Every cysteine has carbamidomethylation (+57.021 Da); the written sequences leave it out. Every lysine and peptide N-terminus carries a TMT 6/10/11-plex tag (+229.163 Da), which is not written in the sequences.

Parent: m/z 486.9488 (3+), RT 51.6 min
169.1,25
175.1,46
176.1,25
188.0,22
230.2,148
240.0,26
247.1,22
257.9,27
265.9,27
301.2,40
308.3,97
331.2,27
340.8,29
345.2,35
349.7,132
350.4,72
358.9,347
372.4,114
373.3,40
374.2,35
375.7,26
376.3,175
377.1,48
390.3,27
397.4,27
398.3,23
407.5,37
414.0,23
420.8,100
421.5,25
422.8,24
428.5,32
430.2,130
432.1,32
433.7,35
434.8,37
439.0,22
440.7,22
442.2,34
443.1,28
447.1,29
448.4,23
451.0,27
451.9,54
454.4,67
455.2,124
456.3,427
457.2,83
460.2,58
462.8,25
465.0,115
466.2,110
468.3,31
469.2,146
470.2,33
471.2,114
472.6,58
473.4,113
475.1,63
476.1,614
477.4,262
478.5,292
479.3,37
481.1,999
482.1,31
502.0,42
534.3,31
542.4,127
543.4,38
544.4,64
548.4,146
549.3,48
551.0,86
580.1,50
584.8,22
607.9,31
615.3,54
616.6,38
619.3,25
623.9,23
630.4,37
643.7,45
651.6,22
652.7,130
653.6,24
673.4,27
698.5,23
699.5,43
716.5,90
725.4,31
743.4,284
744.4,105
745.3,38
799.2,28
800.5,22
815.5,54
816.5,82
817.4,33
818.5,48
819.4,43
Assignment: QQEQPAATK
Estimated probability: 0.99
Alternatives: none
Modified residues: only the fixed ones; Formula: C57[13C]8H109N15[15N]2O20; Theoretical neutral mass: 1457.8244 Da; Mass error: +0.1 ppm; Cleavages seen: 6 of 8; From protein: Replication factor C subunit 5 (RFC5, P40937); Order not shown by the fragments: Q1-E3
What each peak is: precursor-H2O^3 (481.1); b6^2 (456.3); y5^2 (358.9); y7-H2O^2 (478.5); b4 (743.4); y2 (477.4); y1 (376.3); b2-NH3 (469.2); y3 (548.4); b8^2 or y8-H2O^2 (542.4); b4^2 (372.4); b4+i (744.4); b5^2 (420.8); b3^2 (308.3); y5 (716.5); b3 (615.3); y1+i (377.1); y3+i (549.3); b2-NH3+i (470.2); y4 (619.3)

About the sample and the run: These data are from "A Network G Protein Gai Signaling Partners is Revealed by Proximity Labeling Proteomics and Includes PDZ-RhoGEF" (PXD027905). In terms of species, the sample is from Homo sapiens. The proteins had been digested by trypsin. Setup: Orbitrap Fusion, CID. Fragment masses are of low resolution, good to about 0.5 m/z.